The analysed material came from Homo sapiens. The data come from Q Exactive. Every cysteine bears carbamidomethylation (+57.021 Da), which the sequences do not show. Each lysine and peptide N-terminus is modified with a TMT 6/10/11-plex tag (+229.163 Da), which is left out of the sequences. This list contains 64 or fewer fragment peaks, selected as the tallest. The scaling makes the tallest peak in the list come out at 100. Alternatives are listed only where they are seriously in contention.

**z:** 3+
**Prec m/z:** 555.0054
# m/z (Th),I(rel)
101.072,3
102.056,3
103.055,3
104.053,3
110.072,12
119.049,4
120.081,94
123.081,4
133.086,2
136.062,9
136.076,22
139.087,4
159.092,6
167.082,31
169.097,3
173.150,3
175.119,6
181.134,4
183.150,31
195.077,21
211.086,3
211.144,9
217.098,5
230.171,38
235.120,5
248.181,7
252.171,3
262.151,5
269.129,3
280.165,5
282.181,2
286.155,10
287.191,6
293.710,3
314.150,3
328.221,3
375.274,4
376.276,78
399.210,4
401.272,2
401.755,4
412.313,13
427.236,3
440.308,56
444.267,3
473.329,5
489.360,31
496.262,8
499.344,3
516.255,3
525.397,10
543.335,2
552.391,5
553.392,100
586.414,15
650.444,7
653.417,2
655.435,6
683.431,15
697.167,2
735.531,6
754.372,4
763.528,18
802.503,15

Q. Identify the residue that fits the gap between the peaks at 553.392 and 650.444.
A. Taking the difference yields 97.052, in agreement with proline (P), residue mass 97.053.

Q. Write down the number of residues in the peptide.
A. It contains 10 residues.

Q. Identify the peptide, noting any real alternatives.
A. PLLPLFS[Phospho]PIK, 0.99

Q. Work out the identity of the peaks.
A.
imm. F	120.081
int. LP-CO	183.150
int. LP	211.144
intact tag	230.171
y3^2	293.710
y4-H3PO4^2	328.221
y1	376.276
y5-H3PO4^2	401.755
a2	412.313
b2	440.308
y2	489.360
a3	525.397
b3	553.392
y3	586.414
b4	650.444
y4-H3PO4	655.435
a5	735.531
b5	763.528
y5-H3PO4	802.503

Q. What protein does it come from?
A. Sal-like protein 2 (SALL2, Q9Y467), residues 237 to 246.

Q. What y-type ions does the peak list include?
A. y1, y2 and y3.

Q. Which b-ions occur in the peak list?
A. b2, b3, b4 and b5.